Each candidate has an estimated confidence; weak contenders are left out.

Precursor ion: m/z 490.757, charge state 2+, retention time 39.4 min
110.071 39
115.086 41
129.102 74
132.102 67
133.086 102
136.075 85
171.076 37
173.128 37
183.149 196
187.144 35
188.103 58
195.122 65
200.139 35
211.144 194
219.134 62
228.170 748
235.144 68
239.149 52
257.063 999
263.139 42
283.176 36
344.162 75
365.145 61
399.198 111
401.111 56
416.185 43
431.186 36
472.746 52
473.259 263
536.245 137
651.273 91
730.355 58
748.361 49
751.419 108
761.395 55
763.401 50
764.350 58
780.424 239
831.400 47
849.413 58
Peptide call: KQFAEGSTL
Certainty: fairly confident
PTMs: none | Molecular formula: C43H69N11O15 | Calculated monoisotopic mass: 979.4975 Da | Bond coverage: 2 of 8 | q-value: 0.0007 | From protein: Protein unc-45 homolog A (UNC45A, Q9H3U1) | Protein positions: 516-524 | Species: Homo sapiens | Neutral mass: 979.499 Da
Annotated peaks: 132.102 y1, 239.149 b2-H2O, 730.355 b7-H2O, 748.361 b7, 831.400 b8-H2O, 849.413 b8

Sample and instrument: Sample organism: Homo sapiens. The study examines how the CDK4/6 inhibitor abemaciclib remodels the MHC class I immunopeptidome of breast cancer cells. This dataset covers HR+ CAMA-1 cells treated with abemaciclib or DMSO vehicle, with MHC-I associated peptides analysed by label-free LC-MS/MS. Recorded for this sample: strain: CAMA-1; material: cell line; health: breast adenocarcinoma (HR+); treatment: abemaciclib. Undigested sample; no protease applied. The measurements were made on LTQ FT.